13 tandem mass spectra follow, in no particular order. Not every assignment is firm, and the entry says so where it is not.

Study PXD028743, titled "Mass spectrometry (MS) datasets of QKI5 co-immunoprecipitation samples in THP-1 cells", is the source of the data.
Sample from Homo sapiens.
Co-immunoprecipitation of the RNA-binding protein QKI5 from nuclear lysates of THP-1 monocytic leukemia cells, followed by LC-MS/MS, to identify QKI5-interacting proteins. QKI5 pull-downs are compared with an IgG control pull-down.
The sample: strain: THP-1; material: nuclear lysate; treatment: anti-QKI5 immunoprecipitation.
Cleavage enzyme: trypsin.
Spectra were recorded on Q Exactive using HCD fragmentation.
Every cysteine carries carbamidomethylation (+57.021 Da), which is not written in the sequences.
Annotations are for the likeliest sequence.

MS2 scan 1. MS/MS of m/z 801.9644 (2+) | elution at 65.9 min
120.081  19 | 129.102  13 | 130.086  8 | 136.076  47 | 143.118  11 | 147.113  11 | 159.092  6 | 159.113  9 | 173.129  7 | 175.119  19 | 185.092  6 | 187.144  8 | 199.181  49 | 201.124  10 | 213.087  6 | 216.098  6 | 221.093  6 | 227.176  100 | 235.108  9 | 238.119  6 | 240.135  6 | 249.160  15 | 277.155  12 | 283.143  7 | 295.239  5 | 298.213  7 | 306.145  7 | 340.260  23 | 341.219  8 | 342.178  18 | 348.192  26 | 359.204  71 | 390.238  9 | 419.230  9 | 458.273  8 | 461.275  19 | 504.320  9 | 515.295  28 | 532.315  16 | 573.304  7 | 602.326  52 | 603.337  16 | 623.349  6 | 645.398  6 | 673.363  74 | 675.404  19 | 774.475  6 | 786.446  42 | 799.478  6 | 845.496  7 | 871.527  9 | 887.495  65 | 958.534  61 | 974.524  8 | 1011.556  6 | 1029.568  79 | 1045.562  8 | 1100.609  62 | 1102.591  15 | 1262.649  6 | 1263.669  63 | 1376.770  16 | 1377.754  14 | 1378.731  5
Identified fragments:
175.12 → y1
786.45 → y6
1100.61 → y9
1376.77 → y11
227.18 → b2
390.24 → b3
799.48 → b7-H2O
199.18 → a2
136.08 → imm Y
Interpretation: IIYLNSIQQLEIR
Conf.: high
Molecular formula: C73H123N19O21 | From protein: PRAME family member 14 (PRAMEF14, Q5SWL7) | Organism: Homo sapiens | Order not fixed by the main ion series: N5-I7, Q8-I12

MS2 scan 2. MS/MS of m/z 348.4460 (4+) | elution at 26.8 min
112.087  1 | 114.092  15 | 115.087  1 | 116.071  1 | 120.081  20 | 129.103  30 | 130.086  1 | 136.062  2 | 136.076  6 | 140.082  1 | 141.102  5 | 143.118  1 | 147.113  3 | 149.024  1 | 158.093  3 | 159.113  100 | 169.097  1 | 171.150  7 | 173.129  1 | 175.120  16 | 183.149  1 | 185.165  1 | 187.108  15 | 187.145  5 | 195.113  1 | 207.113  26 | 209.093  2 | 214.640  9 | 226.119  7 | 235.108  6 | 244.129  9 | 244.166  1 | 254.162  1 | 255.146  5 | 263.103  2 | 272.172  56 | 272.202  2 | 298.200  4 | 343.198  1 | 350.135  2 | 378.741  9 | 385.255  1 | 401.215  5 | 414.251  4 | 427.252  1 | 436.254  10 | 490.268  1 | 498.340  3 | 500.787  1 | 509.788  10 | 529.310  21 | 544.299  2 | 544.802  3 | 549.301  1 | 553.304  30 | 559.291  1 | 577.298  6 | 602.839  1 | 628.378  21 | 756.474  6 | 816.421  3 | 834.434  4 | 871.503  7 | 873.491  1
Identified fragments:
175.12 → y1
272.17 → y2
401.22 → y3
529.31 → y4
628.38 → y5
756.47 → y6
378.74 → y6^2+
871.50 → y7
436.25 → y7^2+
509.79 → y8^2+
553.30 → y9^2+
602.84 → y10^2+
187.11 → b2
158.09 → y1-NH3
254.16 → y2-H2O
255.15 → y2-NH3
427.25 → y7-H2O^2+
500.79 → y8-H2O^2+
544.30 → y9-H2O^2+
169.10 → b2-H2O
159.11 → a2
207.11 → int(SF-CO)
235.11 → int(SF)
244.13 → int(DK)
263.10 → int(FD)
343.20 → int(DKV)
350.14 → int(SFD)
490.27 → int(FDKV)
112.09 → imm R-NH3
120.08 → imm F
Interpretation: SVVSFDKVKEPR
Conf.: very high
Molecular formula: C62H103N17O19 | From protein: Scaffold attachment factor B1 (SAFB, Q15424) | Organism: Homo sapiens | Order not fixed by the main ion series: S1-V2

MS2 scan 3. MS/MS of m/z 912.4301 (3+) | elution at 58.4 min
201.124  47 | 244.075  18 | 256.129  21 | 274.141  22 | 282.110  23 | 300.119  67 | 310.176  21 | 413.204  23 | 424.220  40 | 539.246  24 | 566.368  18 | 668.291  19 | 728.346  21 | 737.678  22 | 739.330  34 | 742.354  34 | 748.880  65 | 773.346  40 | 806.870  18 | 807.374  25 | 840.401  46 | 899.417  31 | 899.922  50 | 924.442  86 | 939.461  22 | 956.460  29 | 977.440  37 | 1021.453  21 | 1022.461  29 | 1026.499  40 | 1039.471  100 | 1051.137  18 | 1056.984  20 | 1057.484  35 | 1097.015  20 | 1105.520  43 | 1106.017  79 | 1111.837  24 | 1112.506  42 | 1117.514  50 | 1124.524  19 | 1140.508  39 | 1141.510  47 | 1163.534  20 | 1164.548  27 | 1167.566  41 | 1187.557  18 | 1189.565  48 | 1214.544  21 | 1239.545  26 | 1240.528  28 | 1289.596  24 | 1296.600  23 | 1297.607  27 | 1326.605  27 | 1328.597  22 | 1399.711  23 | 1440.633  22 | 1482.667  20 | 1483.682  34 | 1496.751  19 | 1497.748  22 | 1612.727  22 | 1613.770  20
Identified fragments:
840.40 → y7
939.46 → y8
1026.50 → y9
1189.57 → y10
1399.71 → y12
1496.75 → y13
748.88 → y13^2+
1124.52 → b10
1239.55 → b11
1497.75 → y13 isotope
Interpretation: GDHSHLFDSKDPPIYSVGAFENFR
Conf.: high
Molecular formula: C124H175N33O38 | From protein: RNA-binding protein 12B (RBM12B, Q8IXT5) | Organism: Homo sapiens | Order not fixed by the main ion series: G1-K10, P13-I14, G18-R24

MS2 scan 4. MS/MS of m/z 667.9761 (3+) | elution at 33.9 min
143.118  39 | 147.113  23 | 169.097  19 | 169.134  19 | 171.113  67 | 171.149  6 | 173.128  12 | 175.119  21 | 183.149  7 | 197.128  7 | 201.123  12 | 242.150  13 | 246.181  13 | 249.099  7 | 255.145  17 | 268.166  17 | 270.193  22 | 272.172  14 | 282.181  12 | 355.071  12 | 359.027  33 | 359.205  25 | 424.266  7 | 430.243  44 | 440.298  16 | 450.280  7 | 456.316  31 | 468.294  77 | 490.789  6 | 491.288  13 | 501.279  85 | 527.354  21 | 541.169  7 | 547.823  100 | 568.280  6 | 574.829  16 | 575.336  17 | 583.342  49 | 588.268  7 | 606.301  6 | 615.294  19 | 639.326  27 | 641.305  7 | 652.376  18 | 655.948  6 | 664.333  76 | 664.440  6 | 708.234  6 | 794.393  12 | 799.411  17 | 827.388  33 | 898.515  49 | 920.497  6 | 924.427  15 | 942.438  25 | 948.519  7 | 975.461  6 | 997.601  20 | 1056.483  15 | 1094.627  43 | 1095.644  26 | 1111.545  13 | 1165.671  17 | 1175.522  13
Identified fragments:
175.12 → y1
272.17 → y2
359.21 → y3
430.24 → y4
501.28 → y5
942.44 → y8
1056.48 → y9
270.19 → b2
468.29 → b4
652.38 → b6
799.41 → b7
1175.52 → b10
588.27 → b10^2+
255.15 → y2-NH3
924.43 → y8-H2O
450.28 → b4-H2O
440.30 → a4
708.23 → int(PSM[+15.9949]M[+15.9949]ND)
Interpretation: RLPTPSM[+15.9949]M[+15.9949]NDYYAASPR
Conf.: very high
Molecular formula: C85H132N24O28S2 | From protein: Zinc finger protein 638 (ZNF638, Q14966) | Organism: Homo sapiens | Order not fixed by the main ion series: R1-L2, P3-T4, P5-S6

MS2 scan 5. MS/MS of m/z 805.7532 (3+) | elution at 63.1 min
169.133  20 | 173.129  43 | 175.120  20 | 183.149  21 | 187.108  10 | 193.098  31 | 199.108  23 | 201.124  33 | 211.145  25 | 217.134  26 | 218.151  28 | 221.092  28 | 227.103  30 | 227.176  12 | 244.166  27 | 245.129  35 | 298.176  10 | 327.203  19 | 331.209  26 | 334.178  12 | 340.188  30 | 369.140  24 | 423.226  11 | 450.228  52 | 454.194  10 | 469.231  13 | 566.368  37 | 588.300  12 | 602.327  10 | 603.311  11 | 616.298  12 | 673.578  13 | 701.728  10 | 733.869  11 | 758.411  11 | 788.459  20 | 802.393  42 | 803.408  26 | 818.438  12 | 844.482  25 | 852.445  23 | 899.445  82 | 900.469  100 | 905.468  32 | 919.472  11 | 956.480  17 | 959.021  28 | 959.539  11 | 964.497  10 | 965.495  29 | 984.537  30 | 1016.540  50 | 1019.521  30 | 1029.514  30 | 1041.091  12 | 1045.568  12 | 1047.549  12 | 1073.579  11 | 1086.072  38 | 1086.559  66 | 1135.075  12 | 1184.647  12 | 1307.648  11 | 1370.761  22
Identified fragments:
218.15 → y2
802.39 → y8
899.45 → y9
450.23 → y9^2+
900.47 → y17^2+
1029.51 → y19^2+
1086.07 → y20^2+
245.13 → b2
616.30 → b5
1135.08 → b21^2+
201.12 → y2-NH3
956.48 → y18-NH3^2+
919.47 → b17-NH3^2+
217.13 → a2
588.30 → a5
340.19 → int(PLE)
454.19 → int(PPGSD)
469.23 → int(PLEE)
Interpretation: FPLEEPGPRPLPWPPGSDEVAK
Conf.: high
Molecular formula: C113H167N27O32 | From protein: Protein PRRC2A (PRRC2A, P48634) | Organism: Homo sapiens | Order not fixed by the main ion series: F1-P2, P6-W13, P15-V20

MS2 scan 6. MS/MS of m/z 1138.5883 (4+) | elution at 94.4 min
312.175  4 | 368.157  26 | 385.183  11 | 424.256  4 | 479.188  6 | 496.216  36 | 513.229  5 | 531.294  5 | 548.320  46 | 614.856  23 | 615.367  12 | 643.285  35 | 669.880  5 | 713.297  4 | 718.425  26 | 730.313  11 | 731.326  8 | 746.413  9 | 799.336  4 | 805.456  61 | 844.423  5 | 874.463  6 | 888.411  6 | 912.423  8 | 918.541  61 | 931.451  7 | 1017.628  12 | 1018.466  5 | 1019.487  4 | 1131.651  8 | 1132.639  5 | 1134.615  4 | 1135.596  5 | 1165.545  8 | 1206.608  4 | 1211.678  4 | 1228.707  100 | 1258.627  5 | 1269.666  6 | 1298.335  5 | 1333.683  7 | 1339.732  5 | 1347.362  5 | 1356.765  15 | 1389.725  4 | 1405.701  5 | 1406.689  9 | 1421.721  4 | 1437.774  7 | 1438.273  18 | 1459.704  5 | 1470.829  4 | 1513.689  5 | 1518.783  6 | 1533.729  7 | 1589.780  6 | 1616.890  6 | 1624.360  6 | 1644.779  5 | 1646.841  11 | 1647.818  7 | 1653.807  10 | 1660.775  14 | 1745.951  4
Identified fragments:
548.32 → y4
718.43 → y6
805.46 → y7
918.54 → y8
1131.65 → y10
1228.71 → y11
614.86 → y11^2+
1356.77 → y12
1745.95 → y15
1437.77 → y26^2+
1389.73 → y37^3+
385.18 → b3
531.29 → y4-NH3
1211.68 → y11-NH3
1339.73 → y12-NH3
669.88 → y12-H2O^2+
368.16 → b3-NH3
496.22 → b4-NH3
643.29 → b5-NH3
730.31 → b6-NH3
1513.69 → b13-NH3
1660.78 → b14-NH3
1459.70 → b26-NH3^2+
1589.78 → b28-NH3^2+
1653.81 → b29-NH3^2+
424.26 → int(PNVI)
513.23 → int(PGASAE)
1438.27 → y26^2+ isotope
Interpretation: QQQQFSSLDDKPQFPGASAEFIDKLEFIQPNVISGIPIYR
Conf.: high
Molecular formula: C208H316N52O63 | From protein: 2-oxoisovalerate dehydrogenase subunit alpha, mitochondrial (BCKDHA, P12694) | Organism: Homo sapiens | Order not fixed by the main ion series: Q4-F14, P15-L25, E26-I28, N31-V32, G35-I36, P37-R40

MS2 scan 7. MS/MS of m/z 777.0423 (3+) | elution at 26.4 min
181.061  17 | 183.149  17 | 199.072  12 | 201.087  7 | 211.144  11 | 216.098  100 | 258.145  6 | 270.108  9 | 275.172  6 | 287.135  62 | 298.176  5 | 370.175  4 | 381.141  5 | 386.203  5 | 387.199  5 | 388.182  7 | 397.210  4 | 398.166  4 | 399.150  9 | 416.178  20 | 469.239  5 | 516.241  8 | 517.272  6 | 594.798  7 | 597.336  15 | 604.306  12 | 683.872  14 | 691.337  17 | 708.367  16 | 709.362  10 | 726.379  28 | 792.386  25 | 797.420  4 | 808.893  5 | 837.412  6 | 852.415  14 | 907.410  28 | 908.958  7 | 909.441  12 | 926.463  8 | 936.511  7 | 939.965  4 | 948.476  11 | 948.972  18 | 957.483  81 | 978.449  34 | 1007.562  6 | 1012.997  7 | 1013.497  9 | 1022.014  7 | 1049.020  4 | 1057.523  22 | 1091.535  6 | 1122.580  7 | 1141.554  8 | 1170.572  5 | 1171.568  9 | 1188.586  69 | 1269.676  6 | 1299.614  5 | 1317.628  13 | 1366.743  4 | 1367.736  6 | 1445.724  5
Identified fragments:
275.17 → y2
517.27 → y4
604.31 → y5
691.34 → y6
792.39 → y7
907.41 → y8
978.45 → y9
1091.54 → y10
1188.59 → y11
594.80 → y11^2+
1317.63 → y12
1445.72 → y13
808.89 → y15^2+
852.42 → y16^2+
908.96 → y17^2+
957.48 → y18^2+
1057.52 → y20^2+
216.10 → b2
287.14 → b3
416.18 → b4
1141.55 → b11
258.15 → y2-NH3
386.20 → y3-NH3
388.18 → y7-NH3^2+
1170.57 → y11-H2O
1171.57 → y11-NH3
1299.61 → y12-H2O
948.48 → y18-H2O^2+
948.97 → y18-NH3^2+
1013.00 → y19-H2O^2+
1013.50 → y19-NH3^2+
199.07 → b2-NH3
270.11 → b3-NH3
398.17 → b4-H2O
399.15 → b4-NH3
183.15 → int(PL-CO)
201.09 → int(AE)
211.14 → int(PL)
298.18 → int(PLS)
387.20 → int(SGNK)
397.21 → int(PLAD)
469.24 → int(NKEP)
597.34 → int(PLSGNK)
Interpretation: SQAEPLSGNKEPLADTSSNQQK
Conf.: very high
Molecular formula: C95H157N29O39 | From protein: YLP motif-containing protein 1 (YLPM1, P49750) | Organism: Homo sapiens | Order not fixed by the main ion series: S1-Q2, G8-N9, N19-Q20, Q21-K22

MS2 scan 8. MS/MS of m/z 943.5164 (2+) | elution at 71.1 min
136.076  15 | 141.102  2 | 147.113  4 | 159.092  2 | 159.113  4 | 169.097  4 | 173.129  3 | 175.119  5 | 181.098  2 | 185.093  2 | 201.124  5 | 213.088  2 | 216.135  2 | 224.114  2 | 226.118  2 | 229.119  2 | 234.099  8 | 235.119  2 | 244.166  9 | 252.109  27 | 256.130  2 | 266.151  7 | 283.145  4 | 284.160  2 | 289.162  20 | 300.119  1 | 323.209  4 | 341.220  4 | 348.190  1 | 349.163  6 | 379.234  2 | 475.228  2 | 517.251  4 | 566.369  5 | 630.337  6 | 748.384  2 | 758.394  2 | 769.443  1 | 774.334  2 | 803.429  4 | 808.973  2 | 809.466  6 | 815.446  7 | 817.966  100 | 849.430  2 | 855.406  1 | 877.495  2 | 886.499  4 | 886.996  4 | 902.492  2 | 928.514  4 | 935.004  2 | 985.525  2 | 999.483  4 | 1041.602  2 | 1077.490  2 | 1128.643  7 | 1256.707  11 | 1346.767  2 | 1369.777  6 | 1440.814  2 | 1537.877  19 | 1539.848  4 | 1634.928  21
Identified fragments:
175.12 → y1
289.16 → y2
475.23 → y4
815.45 → y7
928.51 → y8
1041.60 → y9
1128.64 → y10
1256.71 → y11
1369.78 → y12
1440.81 → y13
1537.88 → y14
769.44 → y14^2+
1634.93 → y15
817.97 → y15^2+
886.50 → y16^2+
252.11 → b3
349.16 → b4
517.25 → b6
630.34 → b7
758.39 → b8
808.97 → y15-H2O^2+
809.47 → y15-NH3^2+
877.50 → y16-H2O^2+
234.10 → b3-H2O
224.11 → a3
935.00 → precursor-NH3^2+
141.10 → int(PA-CO)
169.10 → int(PA)
173.13 → int(SL-CO)
201.12 → int(SL)
235.12 → int(HP)
266.15 → int(PPA)
341.22 → int(LIN)
379.23 → int(PPAI)
887.00 → y16^2+ isotope
Interpretation: GGHPPAIQSLINLLADNR
Conf.: very high
Molecular formula: C82H136N26O25 | From protein: Nuclear receptor coactivator 5 (NCOA5, Q9HCD5) | Organism: Homo sapiens | Order not fixed by the main ion series: N12-L14, A15-D16

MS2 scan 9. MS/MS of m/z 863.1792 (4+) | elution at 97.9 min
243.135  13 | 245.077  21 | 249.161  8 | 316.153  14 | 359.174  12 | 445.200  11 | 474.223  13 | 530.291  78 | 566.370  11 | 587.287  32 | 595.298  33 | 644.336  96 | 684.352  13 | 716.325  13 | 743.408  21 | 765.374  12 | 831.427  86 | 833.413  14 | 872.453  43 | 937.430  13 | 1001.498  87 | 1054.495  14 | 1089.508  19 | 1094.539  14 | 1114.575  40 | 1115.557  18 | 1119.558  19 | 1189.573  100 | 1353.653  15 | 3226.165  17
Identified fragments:
530.29 → y5
644.34 → y6
743.41 → y7
872.45 → y8
1001.50 → y9
1114.58 → y10
474.22 → b4
684.35 → b6
831.43 → b7
1189.57 → b10
595.30 → b10^2+
1054.50 → b18^2+
765.37 → b13-NH3^2+
243.14 → int(IE)
245.08 → int(DE)
316.15 → int(TVD)
359.17 → int(PFN)
587.29 → int(PFNLD)
716.33 → int(PFNLDE)
Interpretation: SKEEPLFPFNLDEFVTVDEVIEEVNPSQAK
Conf.: high
Molecular formula: C156H237N35O53 | From protein: Zinc finger protein 638 (ZNF638, Q14966) | Organism: Homo sapiens | Order not fixed by the main ion series: S1-E4, P5-L6, P8-N10, L11-D18, E19-V20, P26-K30

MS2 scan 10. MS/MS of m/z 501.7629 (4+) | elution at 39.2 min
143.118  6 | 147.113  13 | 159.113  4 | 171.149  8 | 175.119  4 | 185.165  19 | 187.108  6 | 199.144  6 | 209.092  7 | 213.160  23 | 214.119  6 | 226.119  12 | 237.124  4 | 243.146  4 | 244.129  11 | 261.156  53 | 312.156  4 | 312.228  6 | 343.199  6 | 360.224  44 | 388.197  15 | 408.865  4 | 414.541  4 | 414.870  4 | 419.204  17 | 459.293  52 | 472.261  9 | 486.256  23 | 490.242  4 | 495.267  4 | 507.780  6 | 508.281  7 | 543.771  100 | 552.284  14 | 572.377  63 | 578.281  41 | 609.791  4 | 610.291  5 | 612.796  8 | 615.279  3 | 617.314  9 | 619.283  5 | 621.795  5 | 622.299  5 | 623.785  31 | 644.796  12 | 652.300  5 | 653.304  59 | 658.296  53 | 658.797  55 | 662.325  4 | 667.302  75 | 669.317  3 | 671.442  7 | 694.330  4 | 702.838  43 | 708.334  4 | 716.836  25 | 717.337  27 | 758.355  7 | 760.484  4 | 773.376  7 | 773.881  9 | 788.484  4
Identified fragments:
147.11 → y1
261.16 → y2
360.22 → y3
459.29 → y4
572.38 → y5
671.44 → y6
419.20 → b3
490.24 → b4
619.28 → b5
388.20 → b6^2+
486.26 → b8^2+
543.77 → b9^2+
623.79 → b10^2+
667.30 → b11^2+
716.84 → b12^2+
773.38 → b13^2+
243.15 → y2-H2O
244.13 → y2-NH3
343.20 → y3-NH3
758.36 → b6-NH3
658.30 → b11-H2O^2+
159.11 → int(SV-CO)
171.15 → int(VV-CO)
185.17 → int(VI-CO)
187.11 → int(SV)
199.14 → int(VV)
213.16 → int(VI)
214.12 → int(VN)
312.16 → int(PVD)
312.23 → int(VIV)
658.80 → b11-H2O^2+ isotope
717.34 → b12^2+ isotope
773.88 → b13^2+ isotope
Interpretation: RFDAERPVDCSVIVVNK
Conf.: very high
Molecular formula: C86H142N26O27S | From protein: Nuclear receptor coactivator 5 (NCOA5, Q9HCD5) | Organism: Homo sapiens | Order not fixed by the main ion series: R1-D3, P7-V8

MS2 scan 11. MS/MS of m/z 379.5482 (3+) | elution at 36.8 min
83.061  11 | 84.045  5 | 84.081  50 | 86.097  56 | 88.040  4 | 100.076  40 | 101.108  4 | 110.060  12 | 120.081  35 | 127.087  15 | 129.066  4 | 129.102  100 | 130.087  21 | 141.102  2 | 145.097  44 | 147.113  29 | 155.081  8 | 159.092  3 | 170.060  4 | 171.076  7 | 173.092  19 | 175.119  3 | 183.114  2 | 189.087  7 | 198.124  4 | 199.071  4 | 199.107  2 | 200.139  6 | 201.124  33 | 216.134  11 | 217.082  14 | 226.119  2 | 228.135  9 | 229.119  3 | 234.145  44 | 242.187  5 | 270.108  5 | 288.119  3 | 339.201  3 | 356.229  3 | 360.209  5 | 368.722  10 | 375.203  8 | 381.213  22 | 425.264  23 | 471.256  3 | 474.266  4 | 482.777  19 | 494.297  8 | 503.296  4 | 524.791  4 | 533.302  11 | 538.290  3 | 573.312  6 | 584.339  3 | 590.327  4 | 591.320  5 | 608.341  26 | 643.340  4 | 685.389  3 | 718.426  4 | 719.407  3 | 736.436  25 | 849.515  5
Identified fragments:
147.11 → y1
234.15 → y2
381.21 → y3
494.30 → y4
608.34 → y5
736.44 → y6
368.72 → y6^2+
849.52 → y7
425.26 → y7^2+
482.78 → y8^2+
533.30 → y9^2+
173.09 → b2
288.12 → b3
643.34 → b6
129.10 → y1-H2O
130.09 → y1-NH3
216.13 → y2-H2O
590.33 → y5-H2O
591.32 → y5-NH3
718.43 → y6-H2O
719.41 → y6-NH3
360.21 → y6-NH3^2+
474.27 → y8-NH3^2+
524.79 → y9-NH3^2+
155.08 → b2-H2O
270.11 → b3-H2O
145.10 → a2
189.09 → int(TD-CO)
199.07 → int(TD-H2O)
200.14 → int(NL-CO)
201.12 → int(DL-CO)
217.08 → int(TD)
228.14 → int(NL)
229.12 → int(DL)
242.19 → int(LK)
356.23 → int(LKN)
375.20 → int(NLF)
471.26 → int(DLKN)
503.30 → int(KNLF)
84.08 → imm K-NH3
86.10 → imm L/I
88.04 → imm D
101.11 → imm K
120.08 → imm F
Interpretation: ATDLKNLFSK
Conf.: very high
Molecular formula: C51H85N13O16 | Order not fixed by the main ion series: none

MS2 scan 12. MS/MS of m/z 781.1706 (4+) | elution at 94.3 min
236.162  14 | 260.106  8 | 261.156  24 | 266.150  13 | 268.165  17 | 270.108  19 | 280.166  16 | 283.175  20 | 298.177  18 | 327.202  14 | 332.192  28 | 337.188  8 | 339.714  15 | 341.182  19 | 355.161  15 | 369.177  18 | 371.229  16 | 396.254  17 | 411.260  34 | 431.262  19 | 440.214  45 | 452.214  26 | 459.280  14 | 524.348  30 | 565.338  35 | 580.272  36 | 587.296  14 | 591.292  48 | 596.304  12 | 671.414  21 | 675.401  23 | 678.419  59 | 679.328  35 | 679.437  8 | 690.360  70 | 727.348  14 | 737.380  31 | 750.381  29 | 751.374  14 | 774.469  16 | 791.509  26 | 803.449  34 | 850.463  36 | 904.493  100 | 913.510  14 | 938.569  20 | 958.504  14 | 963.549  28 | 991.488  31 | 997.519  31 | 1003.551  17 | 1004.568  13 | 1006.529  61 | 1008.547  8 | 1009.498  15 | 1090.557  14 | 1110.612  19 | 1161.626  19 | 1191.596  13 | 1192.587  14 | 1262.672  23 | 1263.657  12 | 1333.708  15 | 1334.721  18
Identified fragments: none made
Interpretation: no confident match

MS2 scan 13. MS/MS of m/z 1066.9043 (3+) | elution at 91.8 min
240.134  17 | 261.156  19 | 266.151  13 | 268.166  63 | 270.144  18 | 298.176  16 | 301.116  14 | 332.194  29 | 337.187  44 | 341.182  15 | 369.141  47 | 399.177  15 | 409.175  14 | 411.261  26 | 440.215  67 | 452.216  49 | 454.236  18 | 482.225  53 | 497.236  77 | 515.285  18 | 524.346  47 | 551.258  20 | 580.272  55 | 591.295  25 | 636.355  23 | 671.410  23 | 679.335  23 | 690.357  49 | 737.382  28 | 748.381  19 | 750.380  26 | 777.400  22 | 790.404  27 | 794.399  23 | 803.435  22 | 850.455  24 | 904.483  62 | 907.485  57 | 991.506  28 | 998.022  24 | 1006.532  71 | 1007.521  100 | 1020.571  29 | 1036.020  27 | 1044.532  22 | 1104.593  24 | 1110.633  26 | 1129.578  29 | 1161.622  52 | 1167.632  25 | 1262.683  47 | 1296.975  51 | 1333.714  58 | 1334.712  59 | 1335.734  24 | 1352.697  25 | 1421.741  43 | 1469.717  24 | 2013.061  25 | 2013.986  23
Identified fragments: none made
Interpretation: unidentified